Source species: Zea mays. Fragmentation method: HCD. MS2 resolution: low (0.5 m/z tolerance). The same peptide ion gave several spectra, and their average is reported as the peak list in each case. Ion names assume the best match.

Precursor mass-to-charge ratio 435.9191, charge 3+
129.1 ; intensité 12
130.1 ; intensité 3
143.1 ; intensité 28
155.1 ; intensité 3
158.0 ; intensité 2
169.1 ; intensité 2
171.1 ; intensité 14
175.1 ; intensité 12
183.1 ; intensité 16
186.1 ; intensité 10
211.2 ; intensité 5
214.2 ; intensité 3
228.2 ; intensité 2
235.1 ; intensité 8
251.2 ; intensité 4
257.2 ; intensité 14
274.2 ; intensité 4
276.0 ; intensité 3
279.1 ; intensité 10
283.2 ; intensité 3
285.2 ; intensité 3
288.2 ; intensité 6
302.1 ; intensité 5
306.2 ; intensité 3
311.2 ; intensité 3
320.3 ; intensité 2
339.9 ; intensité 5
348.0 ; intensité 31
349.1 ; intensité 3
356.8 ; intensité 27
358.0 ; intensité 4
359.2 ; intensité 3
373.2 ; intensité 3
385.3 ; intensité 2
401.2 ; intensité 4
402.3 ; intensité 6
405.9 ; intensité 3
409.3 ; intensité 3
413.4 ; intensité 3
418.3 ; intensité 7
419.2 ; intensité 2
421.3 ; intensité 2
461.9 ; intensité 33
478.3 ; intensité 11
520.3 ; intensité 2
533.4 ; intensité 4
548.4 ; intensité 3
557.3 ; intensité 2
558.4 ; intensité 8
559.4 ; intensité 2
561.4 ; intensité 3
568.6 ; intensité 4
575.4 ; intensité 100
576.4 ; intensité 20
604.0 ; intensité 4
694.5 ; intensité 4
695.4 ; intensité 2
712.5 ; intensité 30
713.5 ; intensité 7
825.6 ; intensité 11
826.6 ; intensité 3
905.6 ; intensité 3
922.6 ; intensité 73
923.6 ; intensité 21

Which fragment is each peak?
175.1 [y1]; 274.2 [y2]; 421.3 [y3]; 478.3 [y4]; 575.4 [y5]; 712.5 [y6]; 356.8 [y6 2+]; 825.6 [y7]; 413.4 [y7 2+]; 922.6 [y8]; 461.9 [y8 2+]; 604.0 [y12 2+]; 171.1 [b2]; 228.2 [b3]; 285.2 [b4]; 558.4 [y5-NH3]; 905.6 [y8-NH3]; 143.1 [a2 or b4 2+]; 257.2 [y2-NH3 or a4]; 559.4 [y5-NH3 isotope]; 576.4 [y5 isotope]; 826.6 [y7 isotope]; 923.6 [y8 isotope]

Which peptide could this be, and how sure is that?
VAGGVPIHPGFVR [0.99]

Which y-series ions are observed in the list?
y1, y2, y3, y4, y5, y6, y7, y8 and y12.

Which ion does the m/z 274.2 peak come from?
m/z 274.2 is labelled y2, which refers to the last 2 residues (VR), charge 1+.